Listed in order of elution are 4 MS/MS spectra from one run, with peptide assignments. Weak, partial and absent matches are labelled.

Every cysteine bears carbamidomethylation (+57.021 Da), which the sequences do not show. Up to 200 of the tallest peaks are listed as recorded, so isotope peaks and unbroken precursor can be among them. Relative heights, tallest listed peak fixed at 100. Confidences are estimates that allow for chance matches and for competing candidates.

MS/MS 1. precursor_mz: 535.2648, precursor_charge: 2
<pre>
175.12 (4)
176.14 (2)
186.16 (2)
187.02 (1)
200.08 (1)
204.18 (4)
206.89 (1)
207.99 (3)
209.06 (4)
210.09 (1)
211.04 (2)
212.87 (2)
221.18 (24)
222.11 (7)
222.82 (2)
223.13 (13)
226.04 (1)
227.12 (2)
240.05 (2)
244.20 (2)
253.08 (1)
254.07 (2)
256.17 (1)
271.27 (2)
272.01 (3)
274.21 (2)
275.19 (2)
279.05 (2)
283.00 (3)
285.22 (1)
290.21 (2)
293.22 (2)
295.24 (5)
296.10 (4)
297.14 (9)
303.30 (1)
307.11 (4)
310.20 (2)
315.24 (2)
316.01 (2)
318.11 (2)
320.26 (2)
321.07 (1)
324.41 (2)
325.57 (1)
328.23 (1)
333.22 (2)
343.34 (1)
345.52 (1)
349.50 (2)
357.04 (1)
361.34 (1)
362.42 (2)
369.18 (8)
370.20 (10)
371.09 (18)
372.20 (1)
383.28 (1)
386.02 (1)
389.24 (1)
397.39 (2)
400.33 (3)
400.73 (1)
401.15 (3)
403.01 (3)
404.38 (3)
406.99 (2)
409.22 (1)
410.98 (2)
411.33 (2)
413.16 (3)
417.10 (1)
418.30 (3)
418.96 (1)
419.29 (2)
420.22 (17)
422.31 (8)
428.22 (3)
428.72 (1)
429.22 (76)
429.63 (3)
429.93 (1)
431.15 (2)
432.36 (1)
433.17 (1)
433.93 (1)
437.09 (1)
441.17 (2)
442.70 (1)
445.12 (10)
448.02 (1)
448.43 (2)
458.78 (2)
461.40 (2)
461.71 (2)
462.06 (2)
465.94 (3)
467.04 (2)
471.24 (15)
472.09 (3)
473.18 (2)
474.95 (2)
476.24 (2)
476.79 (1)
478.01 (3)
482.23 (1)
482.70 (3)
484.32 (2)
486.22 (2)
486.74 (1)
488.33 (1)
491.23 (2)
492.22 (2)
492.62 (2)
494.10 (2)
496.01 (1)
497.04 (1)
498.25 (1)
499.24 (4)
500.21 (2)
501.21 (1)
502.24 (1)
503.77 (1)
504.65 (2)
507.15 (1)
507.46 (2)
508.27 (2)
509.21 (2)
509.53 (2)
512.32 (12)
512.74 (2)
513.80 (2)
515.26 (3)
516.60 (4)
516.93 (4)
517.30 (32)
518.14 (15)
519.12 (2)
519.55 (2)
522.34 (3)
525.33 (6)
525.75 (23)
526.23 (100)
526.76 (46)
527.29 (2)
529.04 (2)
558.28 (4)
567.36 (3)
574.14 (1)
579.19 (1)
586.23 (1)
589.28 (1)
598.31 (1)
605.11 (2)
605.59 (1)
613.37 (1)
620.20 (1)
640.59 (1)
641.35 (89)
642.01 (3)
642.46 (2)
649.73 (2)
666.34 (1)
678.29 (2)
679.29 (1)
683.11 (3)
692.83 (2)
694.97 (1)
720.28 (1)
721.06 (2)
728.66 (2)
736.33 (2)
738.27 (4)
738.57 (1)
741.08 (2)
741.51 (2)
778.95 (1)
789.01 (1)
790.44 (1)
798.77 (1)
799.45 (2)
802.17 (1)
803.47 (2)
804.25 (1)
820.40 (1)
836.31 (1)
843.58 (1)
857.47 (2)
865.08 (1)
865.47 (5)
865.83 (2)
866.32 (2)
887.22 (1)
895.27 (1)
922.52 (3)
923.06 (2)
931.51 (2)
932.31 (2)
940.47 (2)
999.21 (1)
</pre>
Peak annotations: no assignments
Top hit: no reliable match

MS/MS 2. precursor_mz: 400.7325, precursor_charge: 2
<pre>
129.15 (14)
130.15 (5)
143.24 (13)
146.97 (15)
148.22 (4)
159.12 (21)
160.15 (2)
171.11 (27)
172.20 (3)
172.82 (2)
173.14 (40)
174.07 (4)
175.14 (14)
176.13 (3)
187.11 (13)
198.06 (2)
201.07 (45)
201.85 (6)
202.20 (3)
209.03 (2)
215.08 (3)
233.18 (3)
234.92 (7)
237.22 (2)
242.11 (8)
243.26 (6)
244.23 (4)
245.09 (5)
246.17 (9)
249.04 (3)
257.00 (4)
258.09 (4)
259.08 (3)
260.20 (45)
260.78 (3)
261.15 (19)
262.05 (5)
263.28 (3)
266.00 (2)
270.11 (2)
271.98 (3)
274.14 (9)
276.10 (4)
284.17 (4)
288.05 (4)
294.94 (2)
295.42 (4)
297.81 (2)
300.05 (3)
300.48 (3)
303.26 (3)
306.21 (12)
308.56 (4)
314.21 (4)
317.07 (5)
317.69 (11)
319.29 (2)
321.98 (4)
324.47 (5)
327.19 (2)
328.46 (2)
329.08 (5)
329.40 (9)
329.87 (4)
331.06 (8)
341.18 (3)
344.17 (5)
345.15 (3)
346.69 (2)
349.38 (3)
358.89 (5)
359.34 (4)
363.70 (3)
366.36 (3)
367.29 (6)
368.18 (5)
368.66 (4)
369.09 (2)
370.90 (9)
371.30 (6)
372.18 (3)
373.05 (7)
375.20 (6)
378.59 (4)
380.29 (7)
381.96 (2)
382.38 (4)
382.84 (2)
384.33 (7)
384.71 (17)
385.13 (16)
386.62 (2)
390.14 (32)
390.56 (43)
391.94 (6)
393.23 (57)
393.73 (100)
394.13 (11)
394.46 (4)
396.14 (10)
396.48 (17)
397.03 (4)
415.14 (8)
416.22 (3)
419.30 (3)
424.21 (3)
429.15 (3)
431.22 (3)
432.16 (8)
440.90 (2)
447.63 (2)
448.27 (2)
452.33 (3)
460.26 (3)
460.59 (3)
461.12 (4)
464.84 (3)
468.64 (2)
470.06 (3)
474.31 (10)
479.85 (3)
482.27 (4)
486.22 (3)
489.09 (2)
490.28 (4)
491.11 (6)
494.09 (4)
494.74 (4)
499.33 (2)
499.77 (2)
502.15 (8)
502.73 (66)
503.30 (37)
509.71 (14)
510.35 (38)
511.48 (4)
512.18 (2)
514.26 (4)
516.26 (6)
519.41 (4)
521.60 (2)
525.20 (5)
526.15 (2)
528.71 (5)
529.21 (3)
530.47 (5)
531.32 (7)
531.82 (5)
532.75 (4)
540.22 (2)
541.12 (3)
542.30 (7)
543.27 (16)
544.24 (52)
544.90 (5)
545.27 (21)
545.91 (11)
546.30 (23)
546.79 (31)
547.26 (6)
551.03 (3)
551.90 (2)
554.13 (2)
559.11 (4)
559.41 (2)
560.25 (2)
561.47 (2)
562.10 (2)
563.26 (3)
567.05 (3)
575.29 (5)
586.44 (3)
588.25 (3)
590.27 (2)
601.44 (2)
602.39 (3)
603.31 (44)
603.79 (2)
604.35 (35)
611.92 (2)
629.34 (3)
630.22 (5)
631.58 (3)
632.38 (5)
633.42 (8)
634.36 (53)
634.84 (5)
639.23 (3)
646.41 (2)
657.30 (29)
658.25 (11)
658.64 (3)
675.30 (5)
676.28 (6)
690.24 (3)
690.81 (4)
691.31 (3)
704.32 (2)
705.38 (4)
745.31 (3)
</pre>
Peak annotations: no assignments
Top hit: not identified

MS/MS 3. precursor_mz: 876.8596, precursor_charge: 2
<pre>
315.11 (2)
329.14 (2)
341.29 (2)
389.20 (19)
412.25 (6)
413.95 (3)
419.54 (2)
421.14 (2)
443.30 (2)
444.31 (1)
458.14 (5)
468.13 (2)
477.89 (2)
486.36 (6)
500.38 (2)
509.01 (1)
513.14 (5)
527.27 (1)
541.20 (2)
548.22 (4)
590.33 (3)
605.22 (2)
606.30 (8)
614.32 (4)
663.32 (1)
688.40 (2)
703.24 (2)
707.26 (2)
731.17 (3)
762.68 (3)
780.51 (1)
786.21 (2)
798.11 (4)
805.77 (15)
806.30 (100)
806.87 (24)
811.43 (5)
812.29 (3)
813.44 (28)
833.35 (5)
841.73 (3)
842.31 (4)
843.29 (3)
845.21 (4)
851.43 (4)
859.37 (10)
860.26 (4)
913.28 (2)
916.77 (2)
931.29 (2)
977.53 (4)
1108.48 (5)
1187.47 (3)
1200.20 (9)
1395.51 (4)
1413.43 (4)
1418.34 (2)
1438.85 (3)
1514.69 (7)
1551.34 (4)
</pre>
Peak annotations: no assignments
Top hit: none found

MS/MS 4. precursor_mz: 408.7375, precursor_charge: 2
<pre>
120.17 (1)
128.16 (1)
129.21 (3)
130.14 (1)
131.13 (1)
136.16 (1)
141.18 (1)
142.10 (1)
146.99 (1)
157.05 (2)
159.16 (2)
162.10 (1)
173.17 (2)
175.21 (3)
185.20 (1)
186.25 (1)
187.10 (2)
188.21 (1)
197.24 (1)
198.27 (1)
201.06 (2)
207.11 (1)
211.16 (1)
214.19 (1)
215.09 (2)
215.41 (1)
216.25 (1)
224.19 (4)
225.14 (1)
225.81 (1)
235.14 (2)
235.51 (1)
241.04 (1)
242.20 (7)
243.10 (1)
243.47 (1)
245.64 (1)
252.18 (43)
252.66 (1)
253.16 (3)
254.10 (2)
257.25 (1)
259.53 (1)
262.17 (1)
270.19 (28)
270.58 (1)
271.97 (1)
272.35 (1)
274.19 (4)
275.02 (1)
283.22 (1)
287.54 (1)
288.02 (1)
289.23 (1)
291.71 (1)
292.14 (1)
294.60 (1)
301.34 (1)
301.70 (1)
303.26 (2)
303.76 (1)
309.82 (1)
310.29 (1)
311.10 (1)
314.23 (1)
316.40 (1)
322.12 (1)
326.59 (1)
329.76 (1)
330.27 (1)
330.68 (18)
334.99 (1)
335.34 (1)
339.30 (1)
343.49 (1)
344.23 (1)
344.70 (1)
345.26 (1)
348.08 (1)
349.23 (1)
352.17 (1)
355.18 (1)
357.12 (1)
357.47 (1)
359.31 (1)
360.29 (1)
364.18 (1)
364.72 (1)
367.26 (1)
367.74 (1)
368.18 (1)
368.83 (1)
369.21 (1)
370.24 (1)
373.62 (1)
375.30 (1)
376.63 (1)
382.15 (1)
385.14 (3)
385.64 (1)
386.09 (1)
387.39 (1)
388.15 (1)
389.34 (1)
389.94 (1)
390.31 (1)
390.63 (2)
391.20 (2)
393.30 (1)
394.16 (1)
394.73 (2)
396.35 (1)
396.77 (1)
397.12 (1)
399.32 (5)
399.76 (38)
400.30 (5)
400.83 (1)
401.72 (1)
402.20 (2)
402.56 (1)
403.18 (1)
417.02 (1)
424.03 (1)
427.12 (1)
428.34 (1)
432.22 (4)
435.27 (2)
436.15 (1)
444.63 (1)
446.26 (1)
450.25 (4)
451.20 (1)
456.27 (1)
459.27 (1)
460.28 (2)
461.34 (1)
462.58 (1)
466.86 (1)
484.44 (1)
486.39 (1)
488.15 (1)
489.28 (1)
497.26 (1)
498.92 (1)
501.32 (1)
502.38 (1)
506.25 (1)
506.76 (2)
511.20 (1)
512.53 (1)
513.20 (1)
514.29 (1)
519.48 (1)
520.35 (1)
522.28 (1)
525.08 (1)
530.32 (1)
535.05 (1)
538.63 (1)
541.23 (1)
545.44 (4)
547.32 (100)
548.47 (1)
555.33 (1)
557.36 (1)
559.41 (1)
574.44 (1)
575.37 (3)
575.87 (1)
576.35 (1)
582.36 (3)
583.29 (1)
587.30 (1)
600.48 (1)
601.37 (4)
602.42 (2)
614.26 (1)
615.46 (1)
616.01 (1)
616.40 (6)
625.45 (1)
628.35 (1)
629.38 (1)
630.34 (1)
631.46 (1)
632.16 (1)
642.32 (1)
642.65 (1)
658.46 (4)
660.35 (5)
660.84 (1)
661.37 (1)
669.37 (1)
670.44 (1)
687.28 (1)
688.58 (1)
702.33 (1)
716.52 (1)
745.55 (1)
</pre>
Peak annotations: no assignments
Top hit: none found

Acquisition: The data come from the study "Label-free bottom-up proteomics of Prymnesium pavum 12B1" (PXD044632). This sample is of Prymnesium parvum origin. Recorded for this sample: strain: 12B1; material: lyophilized cell pellet; extract: tryptic peptides (urea/SDS lysate). The proteins were cleaved with trypsin. Setup: Orbitrap Fusion, CID. Low-resolution MS/MS; allow 0.5 m/z on fragment masses.